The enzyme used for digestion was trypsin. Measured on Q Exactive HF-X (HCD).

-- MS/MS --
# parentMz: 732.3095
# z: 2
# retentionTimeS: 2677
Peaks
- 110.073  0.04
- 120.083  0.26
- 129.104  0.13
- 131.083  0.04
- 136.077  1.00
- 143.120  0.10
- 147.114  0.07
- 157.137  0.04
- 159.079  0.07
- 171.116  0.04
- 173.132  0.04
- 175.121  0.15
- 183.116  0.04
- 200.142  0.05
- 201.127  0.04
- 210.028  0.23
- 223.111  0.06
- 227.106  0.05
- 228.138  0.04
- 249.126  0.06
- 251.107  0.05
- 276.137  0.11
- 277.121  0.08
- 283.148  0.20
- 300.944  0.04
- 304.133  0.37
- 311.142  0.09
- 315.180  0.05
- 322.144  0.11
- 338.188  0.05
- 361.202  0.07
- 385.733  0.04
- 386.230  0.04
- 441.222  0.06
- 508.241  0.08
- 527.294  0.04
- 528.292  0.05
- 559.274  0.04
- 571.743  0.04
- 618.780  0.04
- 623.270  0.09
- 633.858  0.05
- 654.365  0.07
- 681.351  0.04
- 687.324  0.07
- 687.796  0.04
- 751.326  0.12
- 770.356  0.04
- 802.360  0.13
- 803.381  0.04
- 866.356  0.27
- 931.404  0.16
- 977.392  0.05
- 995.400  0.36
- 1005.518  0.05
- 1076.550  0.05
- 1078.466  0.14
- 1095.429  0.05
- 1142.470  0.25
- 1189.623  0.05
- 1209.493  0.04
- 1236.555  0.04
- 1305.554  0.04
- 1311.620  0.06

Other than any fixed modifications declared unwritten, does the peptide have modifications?
Yes - oxidation on M9.

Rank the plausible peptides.
1. ASYFEDQDM[Oxidation]WR (prob. 99%)

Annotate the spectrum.
m/z 136.077: imm Y
m/z 304.133: b3-H2O
m/z 995.400: y7
m/z 866.356: y6
m/z 120.083: imm F
m/z 1142.470: y8
m/z 283.148: int. YF-CO
m/z 931.404: y7-CH4SO
m/z 175.121: y1
m/z 1078.466: y8-CH4SO
m/z 802.360: y6-CH4SO
m/z 751.326: y5
m/z 322.144: b3
m/z 623.270: y4
m/z 311.142: int. YF
m/z 508.241: y3
m/z 277.121: int. FE
m/z 687.324: y5-CH4SO
m/z 159.079: b2
m/z 361.202: y2
m/z 249.126: int. FE-CO
m/z 223.111: int. SY-CO
m/z 977.392: y7-H2O
m/z 251.107: int. SY
m/z 571.743: y8++
m/z 131.083: a2

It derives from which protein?
Beta-galactosidase (KII88_02865, A0AB35FYA1, Leuconostoc gelidum), residues 191 to 201 (not unique: other genes encoding it, 3).

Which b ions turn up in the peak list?
b2 and b3.